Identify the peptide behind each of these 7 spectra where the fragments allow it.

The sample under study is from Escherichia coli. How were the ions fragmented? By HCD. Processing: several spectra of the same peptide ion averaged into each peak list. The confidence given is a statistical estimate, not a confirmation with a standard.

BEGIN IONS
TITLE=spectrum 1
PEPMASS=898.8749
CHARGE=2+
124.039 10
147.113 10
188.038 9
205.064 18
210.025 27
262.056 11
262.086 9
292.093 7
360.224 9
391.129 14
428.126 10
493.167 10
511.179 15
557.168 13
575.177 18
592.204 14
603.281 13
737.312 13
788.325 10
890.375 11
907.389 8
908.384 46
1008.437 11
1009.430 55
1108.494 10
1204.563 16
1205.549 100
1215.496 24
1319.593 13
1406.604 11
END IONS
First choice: GM[+15.9949]GESNPVTGN[+0.9840]TC[+57.0215]DNVK [low] / GM[+15.9949]GESNPVTGNTC[+57.0215]DN[+0.9840]VK [low]
Positional isomers that this scan does not fully resolve.
Source protein: Outer membrane protein A (ompA, P0A910)
Ion assignments for the leading candidate: {"y1": 147.113, "y3": 360.224, "y8": 908.384, "y9": 1009.430, "y10": 1108.494, "y11": 1205.549, "y11²⁺": 603.281, "y12": 1319.593, "b2": 205.064, "b3": 262.086, "b4": 391.129, "b6": 592.204, "b8": 788.325, "b6-NH3": 575.177}

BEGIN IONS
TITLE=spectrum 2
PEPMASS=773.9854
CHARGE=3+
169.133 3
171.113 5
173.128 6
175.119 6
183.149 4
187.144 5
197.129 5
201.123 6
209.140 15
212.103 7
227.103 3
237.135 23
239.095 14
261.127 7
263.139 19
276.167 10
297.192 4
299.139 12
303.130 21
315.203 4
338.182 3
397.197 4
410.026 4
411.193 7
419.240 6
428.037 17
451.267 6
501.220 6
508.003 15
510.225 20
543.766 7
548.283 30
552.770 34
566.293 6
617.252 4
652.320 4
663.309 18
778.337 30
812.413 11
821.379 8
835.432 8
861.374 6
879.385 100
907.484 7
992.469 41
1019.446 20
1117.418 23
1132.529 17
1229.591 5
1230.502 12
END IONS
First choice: HVTLN[+0.9840]GS[+79.9663]EES[+79.9663]IITDDERPF [high]
Chemical formula: C92H144N24O42P2
Ion assignments: {"y2": 263.139, "y3": 419.240, "y4": 548.283, "y5": 663.309, "y6": 778.337, "y7": 879.385, "y8": 992.469, "b2": 237.135, "b3": 338.182, "b4": 451.267, "b5": 566.293, "y7-H2O": 861.374, "b8-H3PO4": 821.379, "b8-H3PO4²⁺": 411.193, "b10-H3PO4": 1117.418, "b11-H3PO4": 1230.502, "a2": 209.140, "int(VT-CO)": 173.128, "int(VT)": 201.123}

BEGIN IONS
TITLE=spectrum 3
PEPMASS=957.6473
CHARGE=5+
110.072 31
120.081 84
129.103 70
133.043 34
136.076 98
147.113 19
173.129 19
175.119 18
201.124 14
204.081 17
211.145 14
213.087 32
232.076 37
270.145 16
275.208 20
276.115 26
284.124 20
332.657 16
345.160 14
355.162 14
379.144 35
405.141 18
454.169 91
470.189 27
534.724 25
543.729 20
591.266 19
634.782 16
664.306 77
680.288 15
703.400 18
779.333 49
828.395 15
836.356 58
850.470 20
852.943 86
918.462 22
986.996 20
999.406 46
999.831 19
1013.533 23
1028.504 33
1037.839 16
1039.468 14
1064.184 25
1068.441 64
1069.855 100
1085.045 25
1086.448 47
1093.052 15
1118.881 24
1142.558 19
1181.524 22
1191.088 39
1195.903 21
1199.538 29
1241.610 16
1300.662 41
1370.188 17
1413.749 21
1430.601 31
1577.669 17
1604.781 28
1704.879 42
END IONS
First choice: HSDNPLN[+0.9840]GYSIC[+57.0215]AFPDAADKQTPDIGYMPGHLTWYFGEELKK [high]
Chemical formula: C216H311N53O67S2
Ion assignments: {"y1": 147.113, "y2": 275.208, "y6": 703.400, "y7": 850.470, "y8": 1013.533, "y10": 1300.662, "y11": 1413.749, "y14": 1704.879, "y14²⁺": 852.943, "y15²⁺": 918.462, "y17²⁺": 1028.504, "y18²⁺": 1085.045, "y19²⁺": 1142.558, "y20²⁺": 1191.088, "y21²⁺": 1241.610, "y28³⁺": 1069.855, "y29³⁺": 1118.881, "b4": 454.169, "b5²⁺": 276.115, "b6": 664.306, "b6²⁺": 332.657, "b7": 779.333, "b8": 836.356, "b10": 1086.448, "b10²⁺": 543.729, "b11": 1199.538, "b12²⁺": 680.288, "b13": 1430.601, "b14": 1577.669, "y1-H2O": 129.103, "b10-H2O": 1068.441, "b10-H2O²⁺": 534.724, "b11-H2O": 1181.524, "b11-H2O²⁺": 591.266, "int(SI-CO)": 173.129, "int(SI)": 201.124, "int(C[+57.0215]A-CO)": 204.081, "int(PL)": 211.145, "int(PD)": 213.087, "int(C[+57.0215]A)": 232.076, "int(PDA)": 284.124, "int(IC[+57.0215]A)": 345.160, "int(PDAA)": 355.162, "int(C[+57.0215]AF)": 379.144, "int(PDAAD)": 470.189, "imm(H)": 110.072, "imm(F)": 120.081, "imm(C(cam))": 133.043, "imm(Y)": 136.076}

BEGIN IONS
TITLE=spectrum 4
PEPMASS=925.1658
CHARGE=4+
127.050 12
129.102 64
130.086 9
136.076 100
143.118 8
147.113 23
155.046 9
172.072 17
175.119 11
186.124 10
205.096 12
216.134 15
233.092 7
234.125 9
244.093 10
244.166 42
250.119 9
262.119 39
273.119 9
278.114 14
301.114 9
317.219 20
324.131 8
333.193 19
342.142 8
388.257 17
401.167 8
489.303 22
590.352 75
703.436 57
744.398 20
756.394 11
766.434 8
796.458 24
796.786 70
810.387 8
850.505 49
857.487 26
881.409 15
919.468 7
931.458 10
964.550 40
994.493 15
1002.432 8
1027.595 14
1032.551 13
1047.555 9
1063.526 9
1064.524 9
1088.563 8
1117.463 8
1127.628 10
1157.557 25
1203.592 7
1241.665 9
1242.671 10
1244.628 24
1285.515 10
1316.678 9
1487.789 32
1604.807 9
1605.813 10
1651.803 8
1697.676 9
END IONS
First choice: GNTSLYDHNDN[+0.9840]TSDYSKN[+0.9840]GAGIEN[+0.9840]YNFITTAGLK [low] / GNTSLYDHN[+0.9840]DN[+0.9840]TSDYSKN[+0.9840]GAGIENYNFITTAGLK [very low] / GNTSLYDHN[+0.9840]DNTSDYSKN[+0.9840]GAGIEN[+0.9840]YNFITTAGLK [very low]
Positional isomers that this scan does not fully resolve.
Ion assignments for the leading candidate: {"y1": 147.113, "y3": 317.219, "y4": 388.257, "y5": 489.303, "y6": 590.352, "y7": 703.436, "y8": 850.505, "y9": 964.550, "b2": 172.072, "b3": 273.119, "b9": 1002.432, "b10": 1117.463, "y1-H2O": 129.102, "y1-NH3": 130.086, "b2-NH3": 155.046, "b4-H2O": 342.142, "int(SK)": 216.134, "int(NF-CO)": 234.125, "int(N[+0.9840]GA)": 244.093, "int(YN-CO)": 250.119, "int(NF)": 262.119, "int(YN)": 278.114, "int(N[+0.9840]GAG)": 301.114, "imm(Y)": 136.076}

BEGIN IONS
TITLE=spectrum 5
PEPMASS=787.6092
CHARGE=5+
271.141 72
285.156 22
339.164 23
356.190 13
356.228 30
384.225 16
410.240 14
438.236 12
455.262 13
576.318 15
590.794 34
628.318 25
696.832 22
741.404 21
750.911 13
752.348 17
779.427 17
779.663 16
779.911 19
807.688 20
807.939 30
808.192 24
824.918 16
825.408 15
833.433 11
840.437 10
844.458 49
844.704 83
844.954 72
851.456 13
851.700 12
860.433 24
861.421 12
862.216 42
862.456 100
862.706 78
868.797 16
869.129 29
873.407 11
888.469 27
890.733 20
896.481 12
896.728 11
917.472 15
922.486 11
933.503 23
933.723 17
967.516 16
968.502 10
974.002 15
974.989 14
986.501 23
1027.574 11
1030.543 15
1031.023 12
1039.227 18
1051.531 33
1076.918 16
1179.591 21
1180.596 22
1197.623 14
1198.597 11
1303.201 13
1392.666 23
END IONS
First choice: GLM[+15.9949]AKPDGSIIETPITANFREGLN[+0.9840]VLQYFISTHGAR [low] / GLM[+15.9949]AKPDGSIIETPITAN[+0.9840]FREGLNVLQYFISTHGAR [very low]
Positional isomers that this scan does not fully resolve.
Source protein: DNA-directed RNA polymerase subunit beta' (rpoC, P0A8T7)
Ion assignments for the leading candidate: {"y5²⁺": 271.141, "y6": 628.318, "y7": 741.404, "y8": 888.469, "y9": 1051.531, "y10": 1179.591, "y23²⁺": 1303.201, "y23³⁺": 869.129, "b9": 873.407, "b10": 986.501, "b10-H2O": 968.502, "y10 13C": 1180.596}

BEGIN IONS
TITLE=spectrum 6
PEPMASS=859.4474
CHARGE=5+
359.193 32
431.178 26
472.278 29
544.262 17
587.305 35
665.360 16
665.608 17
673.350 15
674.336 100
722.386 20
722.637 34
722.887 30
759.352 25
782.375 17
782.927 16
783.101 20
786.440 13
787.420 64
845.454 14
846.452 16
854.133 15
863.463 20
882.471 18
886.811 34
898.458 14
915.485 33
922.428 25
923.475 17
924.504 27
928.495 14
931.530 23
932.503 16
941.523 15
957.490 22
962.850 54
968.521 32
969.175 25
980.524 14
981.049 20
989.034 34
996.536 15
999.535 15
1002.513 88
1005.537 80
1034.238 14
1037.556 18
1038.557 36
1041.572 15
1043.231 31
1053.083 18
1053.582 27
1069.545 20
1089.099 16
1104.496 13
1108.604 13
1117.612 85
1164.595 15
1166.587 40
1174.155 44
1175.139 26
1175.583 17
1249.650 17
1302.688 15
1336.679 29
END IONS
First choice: HFTLKSDVLFNFN[+0.9840]KATLKPEGQAALDQLYSQLSN[+0.9840]LDPK [medium] / HFTLKSDVLFN[+0.9840]FNKATLKPEGQAALDQLYSQLSN[+0.9840]LDPK [very low]
Positional isomers that this scan does not fully resolve.
Source protein: Outer membrane protein A (ompA, P0A910)
Ion assignments for the leading candidate: {"y3": 359.193, "y4": 472.278, "y5": 587.305, "y6": 674.336, "y7": 787.420, "y8": 915.485, "y9": 1002.513, "b8": 928.495, "b9": 1041.572, "b11": 1302.688, "b15²⁺": 882.471, "b18²⁺": 1053.582, "b23³⁺": 863.463, "y8-NH3": 898.458, "b17-H2O²⁺": 980.524, "int(SN[+0.9840]LD)": 431.178}

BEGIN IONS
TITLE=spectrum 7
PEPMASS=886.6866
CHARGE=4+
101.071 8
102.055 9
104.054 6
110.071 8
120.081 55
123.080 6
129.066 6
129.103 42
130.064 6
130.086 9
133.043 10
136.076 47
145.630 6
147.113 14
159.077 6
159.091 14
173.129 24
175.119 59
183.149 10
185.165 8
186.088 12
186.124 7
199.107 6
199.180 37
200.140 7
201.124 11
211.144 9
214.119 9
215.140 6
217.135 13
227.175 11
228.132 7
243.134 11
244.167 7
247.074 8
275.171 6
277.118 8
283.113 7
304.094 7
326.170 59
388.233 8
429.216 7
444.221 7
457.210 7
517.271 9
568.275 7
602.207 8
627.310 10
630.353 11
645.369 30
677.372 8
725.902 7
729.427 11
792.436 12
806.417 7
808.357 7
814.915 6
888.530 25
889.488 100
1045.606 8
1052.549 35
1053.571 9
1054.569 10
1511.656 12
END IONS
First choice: GQDDAIM[+15.9949]EEHQIQPIDMVVVNLYPFAQTVAR [low] / GQDDAIMEEHQIQPIDM[+15.9949]VVVNLYPFAQTVAR [very low]
Positional isomers that this scan does not fully resolve.
Ion assignments for the leading candidate: {"y1": 175.119, "y6": 645.369, "y7": 792.436, "y8": 889.488, "y9": 1052.549, "b2": 186.088, "b13": 1511.656, "int(PID)": 326.170, "int(PFAQ)": 444.221, "int(PIDM)": 457.210, "imm(Q)": 101.071, "imm(E)": 102.055, "imm(M)": 104.054, "imm(H)": 110.071, "imm(F)": 120.081, "imm(Y)": 136.076}